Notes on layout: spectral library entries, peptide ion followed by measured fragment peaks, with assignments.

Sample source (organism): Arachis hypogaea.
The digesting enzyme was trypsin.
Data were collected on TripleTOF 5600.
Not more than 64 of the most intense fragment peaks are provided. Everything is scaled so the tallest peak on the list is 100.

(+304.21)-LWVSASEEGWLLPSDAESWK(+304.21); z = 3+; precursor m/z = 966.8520
{132.08, 24}
{141.10, 14}
{143.10, 9}
{145.10, 16}
{159.09, 100} imm(W)
{163.10, 9}
{201.18, 23}
{203.18, 10}
{216.11, 9}
{217.09, 10}
{219.19, 31}
{259.09, 9}
{282.11, 12}
{305.21, 17}
{323.21, 9}
{370.18, 10}
{371.16, 13} int PSDA
{386.16, 10}
{408.16, 8}
{418.28, 34}
{418.30, 20} b(1)
{420.24, 11}
{451.30, 11}
{451.32, 29} y(1)
{472.20, 9}
{500.19, 10}
{576.37, 10} a(2)
{604.35, 12}
{604.38, 8} b(2)
{605.38, 9}
{635.32, 9}
{637.40, 18} y(2)
{692.35, 9}
{695.40, 11}
{703.42, 20}
{703.45, 32} b(3)
{724.41, 11}
{725.41, 13} y(10)++
{736.34, 10}
{812.38, 14}
{853.45, 8}
{861.51, 23} b(5)
{924.51, 10} y(5)
{948.54, 17} b(6)
{962.52, 8}
{1012.53, 12}
{1074.49, 10}
{1126.58, 8} y(7)
{1127.61, 8}
{1205.61, 11} y(8)-H2O
{1206.65, 14} b(8)
{1207.61, 11}
{1223.58, 24}
{1223.61, 16}
{1223.62, 22} y(8)
{1223.66, 24}
{1224.64, 12}
{1245.60, 9}
{1263.60, 20}
{1263.65, 32} b(9)
{1263.69, 31}
{1265.64, 10}
{1337.68, 9}
{1450.72, 10}
Confidence: high, 99%

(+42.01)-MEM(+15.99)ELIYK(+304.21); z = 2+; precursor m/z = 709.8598
{136.08, 39} imm(Y)
{143.10, 21}
{145.10, 29}
{147.11, 16}
{161.11, 18}
{163.11, 31}
{201.12, 16}
{201.18, 91}
{203.19, 18}
{205.19, 19}
{213.09, 22}
{219.19, 76}
{221.19, 19}
{223.20, 16}
{252.14, 19}
{255.09, 19}
{259.08, 27}
{259.09, 22}
{277.09, 46}
{303.10, 21} b(2)
{305.21, 27}
{323.23, 33}
{388.12, 33} int EM(+15.99)E-H2O
{406.13, 35} int EM(+15.99)E
{434.26, 18}
{450.15, 19}
{451.32, 95} y(1)
{451.34, 25}
{508.34, 25}
{519.23, 19}
{532.35, 22}
{538.34, 33}
{538.36, 33}
{548.37, 24}
{554.35, 16}
{562.32, 16}
{579.18, 46} b(4)
{582.35, 34}
{613.39, 18}
{614.35, 17}
{614.37, 28}
{614.39, 83} y(2)
{637.41, 18}
{637.44, 23}
{659.38, 19}
{677.36, 16}
{692.26, 25} b(5)
{695.43, 22}
{696.42, 24}
{727.45, 24}
{727.48, 18} y(3)
{744.46, 18}
{776.41, 20}
{843.47, 21}
{870.49, 17}
{975.51, 21}
{1004.52, 23}
{1245.69, 100} y(7)
{1344.74, 43}
{1398.72, 18}
{1416.92, 50}
{1457.85, 31}
{1571.85, 28}
{1571.90, 34}
Confidence: fairly high, 95%

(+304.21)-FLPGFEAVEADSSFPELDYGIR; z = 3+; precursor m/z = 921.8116
{143.10, 4}
{143.12, 5} int AV-CO
{155.08, 9} int PG
{171.11, 5} int AV
{175.12, 13} y(1)
{183.08, 4} int EA-H2O
{199.11, 7} int PE-CO
{201.09, 3} int EA
{201.18, 4}
{219.19, 4}
{227.10, 14} int PE
{229.12, 7} int VE
{274.15, 6}
{277.12, 4} int FE
{298.11, 4}
{302.15, 5} int PGF
{305.21, 6} whole tag
{340.18, 5}
{345.23, 6} y(3)
{424.29, 11} a(1)
{431.19, 25} int PGFE
{451.28, 4}
{452.28, 66} b(1)
{455.22, 14} int PELD
{491.27, 3} y(4)-NH3
{502.23, 10} int PGFEA
{508.29, 60} y(4)
{537.37, 16} a(2)
{564.36, 4}
{565.36, 100} b(2)
{566.38, 6}
{601.30, 4} int PGFEAV
{623.32, 9} y(5)
{719.44, 23} b(4)
{730.34, 4}
{736.39, 18} y(6)
{865.42, 4}
{865.45, 5} y(7)
{866.50, 20} b(5)
{945.47, 3} y(8)-NH3
{962.48, 4}
{962.49, 95} y(8)
{995.54, 25}
{995.54, 9} b(6)
{995.57, 17}
{1066.55, 6}
{1066.59, 47} b(7)
{1066.62, 6}
{1067.61, 7}
{1109.53, 11}
{1109.56, 8} y(9)
{1109.60, 6}
{1165.63, 4}
{1165.66, 13} b(8)
{1196.58, 8} y(10)
{1196.62, 8}
{1283.60, 4}
{1283.65, 7}
{1284.62, 3}
{1294.69, 4} b(9)
{1294.71, 4}
{1398.63, 5}
{1398.66, 7} y(12)
{1469.70, 4} y(13)
Confidence: high, 99%